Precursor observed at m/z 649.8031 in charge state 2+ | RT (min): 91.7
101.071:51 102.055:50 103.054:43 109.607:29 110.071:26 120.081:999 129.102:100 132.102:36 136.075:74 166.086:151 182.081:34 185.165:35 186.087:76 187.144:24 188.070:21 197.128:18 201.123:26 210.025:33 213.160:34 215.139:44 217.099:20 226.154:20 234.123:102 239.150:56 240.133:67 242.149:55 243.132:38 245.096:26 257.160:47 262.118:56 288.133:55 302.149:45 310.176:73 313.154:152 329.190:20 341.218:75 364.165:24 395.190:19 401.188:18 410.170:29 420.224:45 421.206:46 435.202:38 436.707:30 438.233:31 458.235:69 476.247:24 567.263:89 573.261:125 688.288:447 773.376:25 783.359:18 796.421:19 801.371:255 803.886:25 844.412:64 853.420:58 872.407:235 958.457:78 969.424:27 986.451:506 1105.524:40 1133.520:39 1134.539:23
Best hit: RATEN[Deamidated]DIANFF
Estimated confidence: 0.99
Elemental formula: C57H83N15O20 | Theoretical neutral mass: 1297.5939 Da | Precursor error: -1.7 ppm | Intensity explained: 70% | Organism: Homo sapiens | Precursor neutral mass: 1297.592 Da | Residues the ladder does not order: R1-T3
Peak assignments: 102.055 [immonium E], 120.081 [immonium F], 166.086 [y1+], 186.087 [internal AN], 234.123 [internal NF-CO], 262.118 [internal NF], 313.154 [y2+], 329.190 [b3+], 401.188 [b7++], 410.170 [y3-NH3+], 436.707 [b8++], 458.235 [b4+], 567.263 [b10++], 573.261 [b5+], 688.288 [b6+], 773.376 [a7+], 783.359 [b7-H2O+], 801.371 [b7+], 844.412 [a8+], 872.407 [b8+], 958.457 [a9+], 969.424 [b9-NH3+], 986.451 [b9+], 1105.524 [a10+], 1133.520 [b10+]

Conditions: organism=Homo sapiens. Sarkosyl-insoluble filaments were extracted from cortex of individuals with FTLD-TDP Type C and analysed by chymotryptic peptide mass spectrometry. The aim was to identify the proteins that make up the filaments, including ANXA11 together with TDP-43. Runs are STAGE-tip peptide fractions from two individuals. The sample: material: prefrontal cortex, sarkosyl-insoluble filament extract; clinical group: FTLD-TDP type C; extract: sarkosyl-insoluble, chymotrypsin digest; fraction: 1. Digestion of the proteins employed chymotrypsin. Instrument = Q Exactive Plus; fragmentation = HCD.